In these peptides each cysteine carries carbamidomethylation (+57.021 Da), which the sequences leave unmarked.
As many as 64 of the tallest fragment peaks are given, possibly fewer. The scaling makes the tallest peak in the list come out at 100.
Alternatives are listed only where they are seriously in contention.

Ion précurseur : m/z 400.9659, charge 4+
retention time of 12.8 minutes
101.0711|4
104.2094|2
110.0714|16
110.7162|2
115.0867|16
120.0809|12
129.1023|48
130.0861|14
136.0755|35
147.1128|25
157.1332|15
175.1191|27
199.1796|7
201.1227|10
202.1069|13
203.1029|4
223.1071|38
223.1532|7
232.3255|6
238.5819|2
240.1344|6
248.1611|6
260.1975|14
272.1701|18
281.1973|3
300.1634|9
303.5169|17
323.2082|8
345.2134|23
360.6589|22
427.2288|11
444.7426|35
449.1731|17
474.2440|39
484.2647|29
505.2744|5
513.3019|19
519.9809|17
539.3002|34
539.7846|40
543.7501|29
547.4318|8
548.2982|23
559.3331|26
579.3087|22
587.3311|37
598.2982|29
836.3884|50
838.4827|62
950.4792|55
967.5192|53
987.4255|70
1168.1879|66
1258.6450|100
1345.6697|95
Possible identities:
#1 AALSYQEAHRDVIK	99%
PTMs: none
Elemental formula: C70H113N21O22
Theoretical neutral mass: 1599.8369 Da
Error: -1.5 ppm
Matched intensity: 43%
Protein's organism: Chlamydomonas reinhardtii
Measured neutral mass: 1599.834 Da
Annotation:
101.0711|4 = imm. Q
104.2094|2 = ?
110.0714|16 = imm. H
110.7162|2 = ?
115.0867|16 = a2
120.0809|12 = ?
129.1023|48 = y1-H2O
130.0861|14 = y1-NH3
136.0755|35 = imm. Y
147.1128|25 = y1
157.1332|15 = ?
175.1191|27 = ?
199.1796|7 = ?
201.1227|10 = ?
202.1069|13 = ?
203.1029|4 = ?
223.1071|38 = ?
223.1532|7 = ?
232.3255|6 = ?
238.5819|2 = ?
240.1344|6 = ?
248.1611|6 = ?
260.1975|14 = y2
272.1701|18 = ?
281.1973|3 = ?
300.1634|9 = ?
303.5169|17 = ?
323.2082|8 = ?
345.2134|23 = ?
360.6589|22 = ?
427.2288|11 = ?
444.7426|35 = ?
449.1731|17 = ?
474.2440|39 = ?
484.2647|29 = y8++
505.2744|5 = ?
513.3019|19 = ?
519.9809|17 = ?
539.3002|34 = y9-H2O++
539.7846|40 = y9-NH3++
543.7501|29 = ?
547.4318|8 = ?
548.2982|23 = y9++
559.3331|26 = ?
579.3087|22 = ?
587.3311|37 = ?
598.2982|29 = ?
836.3884|50 = ?
838.4827|62 = y7
950.4792|55 = ?
967.5192|53 = y8
987.4255|70 = ?
1168.1879|66 = ?
1258.6450|100 = y10
1345.6697|95 = y11

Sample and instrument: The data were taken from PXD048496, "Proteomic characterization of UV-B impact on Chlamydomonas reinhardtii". The material is from Chlamydomonas reinhardtii. The sample: material: cells, membrane-enriched pellet; treatment: control (UV-B blocked); time: 16 h; medium: High Salt Medium. Protease for the digest: trypsin. What were the spectra measured on? Q Exactive HF.